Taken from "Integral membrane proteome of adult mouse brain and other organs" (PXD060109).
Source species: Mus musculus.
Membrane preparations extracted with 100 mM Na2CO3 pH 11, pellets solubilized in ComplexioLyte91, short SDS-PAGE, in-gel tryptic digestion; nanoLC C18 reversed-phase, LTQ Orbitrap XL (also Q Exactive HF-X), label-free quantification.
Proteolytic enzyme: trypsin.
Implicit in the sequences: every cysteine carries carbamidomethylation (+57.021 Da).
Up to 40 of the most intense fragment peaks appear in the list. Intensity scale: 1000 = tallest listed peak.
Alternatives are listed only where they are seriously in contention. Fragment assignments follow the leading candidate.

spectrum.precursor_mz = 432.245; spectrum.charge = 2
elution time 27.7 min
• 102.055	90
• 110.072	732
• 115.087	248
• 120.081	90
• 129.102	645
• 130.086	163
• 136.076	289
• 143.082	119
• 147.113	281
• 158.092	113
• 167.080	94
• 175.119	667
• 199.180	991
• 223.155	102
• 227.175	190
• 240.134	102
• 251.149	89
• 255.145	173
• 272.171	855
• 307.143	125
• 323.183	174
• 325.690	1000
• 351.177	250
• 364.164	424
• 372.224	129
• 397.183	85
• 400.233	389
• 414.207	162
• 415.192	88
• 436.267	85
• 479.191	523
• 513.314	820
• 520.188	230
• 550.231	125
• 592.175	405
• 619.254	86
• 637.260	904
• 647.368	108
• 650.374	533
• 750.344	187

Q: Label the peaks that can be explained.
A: 175.119 -> y1, 272.171 -> y2, 400.233 -> y3, 513.314 -> y4, 650.374 -> y5, 325.690 -> y5 2+, 351.177 -> b4, 158.092 -> y1-NH3, 255.145 -> y2-NH3, 323.183 -> a4, 223.155 -> internal HI-CO, 251.149 -> internal HI, 110.072 -> imm(H)

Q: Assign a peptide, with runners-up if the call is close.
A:
1. GGVHIQPR - 99%

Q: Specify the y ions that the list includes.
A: y1, y2, y3, y4 and y5.

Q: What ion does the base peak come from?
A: Peak m/z 325.690 -> y5 2+: the last 5 residues (HIQPR), charge 2+.

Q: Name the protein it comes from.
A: NADH dehydrogenase [ubiquinone] 1 beta subcomplex subunit 2, mitochondrial (Ndufb2, Q9CPU2), residues 36 to 43.